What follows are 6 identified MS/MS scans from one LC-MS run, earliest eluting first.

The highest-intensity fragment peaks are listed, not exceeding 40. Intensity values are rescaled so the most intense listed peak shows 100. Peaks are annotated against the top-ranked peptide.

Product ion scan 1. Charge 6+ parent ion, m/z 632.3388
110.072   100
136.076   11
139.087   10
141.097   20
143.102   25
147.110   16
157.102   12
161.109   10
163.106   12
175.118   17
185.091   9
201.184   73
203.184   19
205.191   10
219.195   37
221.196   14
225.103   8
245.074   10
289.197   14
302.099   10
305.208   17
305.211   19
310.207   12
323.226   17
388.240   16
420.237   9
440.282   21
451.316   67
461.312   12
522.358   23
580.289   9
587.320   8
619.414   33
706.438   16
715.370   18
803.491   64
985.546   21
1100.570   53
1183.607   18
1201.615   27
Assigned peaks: 451.32 y1, 522.36 y2, 619.41 y3, 310.21 y3 2+, 706.44 y4, 803.49 y5, 461.31 b1, 985.55 b6, 1100.57 b7, 1201.62 b8, 715.37 b10 2+, 1183.61 b8-H2O, 185.09 int. PS, 302.10 int. DEG, 110.07 imm H, 305.21 cleaved tag
Putative peptide: [iTRAQ8plex]-RPTPNDDTLDEGVGLVHSNIATEHIPSPAK[iTRAQ8plex] (very likely, 90%)

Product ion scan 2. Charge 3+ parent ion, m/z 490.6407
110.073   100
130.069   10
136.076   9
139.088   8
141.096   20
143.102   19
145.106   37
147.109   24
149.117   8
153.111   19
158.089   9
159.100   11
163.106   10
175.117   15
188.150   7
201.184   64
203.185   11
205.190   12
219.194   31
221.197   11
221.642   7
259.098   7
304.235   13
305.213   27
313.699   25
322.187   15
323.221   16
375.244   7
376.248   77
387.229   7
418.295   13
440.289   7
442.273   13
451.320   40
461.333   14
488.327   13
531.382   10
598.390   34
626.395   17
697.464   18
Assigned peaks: 451.32 y1, 598.39 y2, 697.46 y3, 376.25 b1, 626.40 b3, 313.70 b3 2+, 387.23 b4 2+, 461.33 a2, 110.07 imm H, 305.21 cleaved tag
Putative peptide: [iTRAQ8plex]-ALHFVFK[iTRAQ8plex] (near certain, 98%)

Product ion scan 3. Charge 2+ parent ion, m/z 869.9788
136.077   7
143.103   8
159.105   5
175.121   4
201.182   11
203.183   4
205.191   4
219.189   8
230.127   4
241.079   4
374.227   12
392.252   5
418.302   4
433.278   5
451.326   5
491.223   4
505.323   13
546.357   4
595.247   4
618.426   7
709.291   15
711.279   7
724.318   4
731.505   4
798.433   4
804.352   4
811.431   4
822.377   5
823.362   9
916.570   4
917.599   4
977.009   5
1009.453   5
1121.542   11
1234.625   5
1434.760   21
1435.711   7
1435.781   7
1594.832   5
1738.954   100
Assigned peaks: 175.12 y1, 724.32 y6, 1121.54 y10, 1234.63 y11, 392.25 b1, 505.32 b2, 731.51 b4, 916.57 b6, 1738.95 prec
Putative peptide: [iTRAQ8plex]-SLLINAVEASC[Methylthio]IR (very likely, 90%)

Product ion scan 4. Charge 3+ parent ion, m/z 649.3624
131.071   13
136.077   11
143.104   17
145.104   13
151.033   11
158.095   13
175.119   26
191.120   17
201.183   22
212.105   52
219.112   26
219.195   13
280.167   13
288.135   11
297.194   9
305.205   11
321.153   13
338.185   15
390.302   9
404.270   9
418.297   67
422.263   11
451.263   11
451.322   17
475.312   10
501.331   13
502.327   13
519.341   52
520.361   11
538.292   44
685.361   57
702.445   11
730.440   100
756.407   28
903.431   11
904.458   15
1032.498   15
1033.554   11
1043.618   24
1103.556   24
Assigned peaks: 175.12 y1, 338.19 y2, 451.26 y3, 538.29 y4, 685.36 y5, 756.41 y6, 1032.50 y8, 1103.56 y9, 418.30 b1, 519.34 b2, 730.44 b4, 1043.62 b7, 158.10 y1-NH3, 321.15 y2-NH3, 501.33 b2-H2O, 390.30 a1, 702.45 a4, 212.11 int. PN, 219.11 int. FA, 136.08 imm Y
Putative peptide: [iTRAQ8plex]-ITPNLAEFAFSLYR (near certain, 99%)

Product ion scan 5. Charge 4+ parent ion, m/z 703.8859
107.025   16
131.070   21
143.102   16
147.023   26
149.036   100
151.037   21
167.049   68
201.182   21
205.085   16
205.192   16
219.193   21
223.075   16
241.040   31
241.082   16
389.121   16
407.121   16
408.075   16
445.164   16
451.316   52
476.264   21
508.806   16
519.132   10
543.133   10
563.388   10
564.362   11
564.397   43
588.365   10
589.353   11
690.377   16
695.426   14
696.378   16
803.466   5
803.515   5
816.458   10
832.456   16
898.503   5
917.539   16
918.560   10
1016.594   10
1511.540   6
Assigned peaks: 451.32 y1, 564.40 y2, 589.35 b4, 917.54 b7, 1016.59 b8
Putative peptide: [iTRAQ8plex]-GAGVTLNVLEMTSEDLENALK[iTRAQ8plex] (very likely, 90%)

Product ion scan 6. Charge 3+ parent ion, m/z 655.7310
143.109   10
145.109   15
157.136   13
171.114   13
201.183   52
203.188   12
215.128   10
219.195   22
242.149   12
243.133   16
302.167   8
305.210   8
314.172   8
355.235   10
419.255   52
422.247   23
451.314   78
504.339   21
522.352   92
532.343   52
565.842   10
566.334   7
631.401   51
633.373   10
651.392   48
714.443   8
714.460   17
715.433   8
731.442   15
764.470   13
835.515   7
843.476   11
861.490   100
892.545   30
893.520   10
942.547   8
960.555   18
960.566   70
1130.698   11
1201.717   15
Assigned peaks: 451.31 y1, 522.35 y2, 651.39 y3, 764.47 y4, 835.52 y5, 892.55 y6, 419.26 b1, 532.34 b2, 631.40 b3, 861.49 b5, 960.57 b6, 1201.72 b9, 633.37 y3-H2O, 714.44 b4-H2O, 715.43 b4-NH3, 843.48 b5-H2O, 942.55 b6-H2O, 504.34 a2, 242.15 int. LGA, 243.13 int. LE, 314.17 int. ALE, 355.24 int. LGAL, 305.21 cleaved tag
Putative peptide: [iTRAQ8plex]-NLVTEVLGALEAK[iTRAQ8plex] (near certain, 99%)

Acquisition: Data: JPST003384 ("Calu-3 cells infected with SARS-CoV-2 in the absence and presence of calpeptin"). The sample was obtained from Homo sapiens. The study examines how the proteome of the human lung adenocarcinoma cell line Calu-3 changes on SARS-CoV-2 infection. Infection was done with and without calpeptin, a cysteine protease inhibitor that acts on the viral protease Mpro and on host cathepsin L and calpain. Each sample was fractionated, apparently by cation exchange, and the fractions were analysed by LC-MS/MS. Sample details: strain: Calu-3; material: cells. The protease here was trypsin. Which instrument? TripleTOF 5600.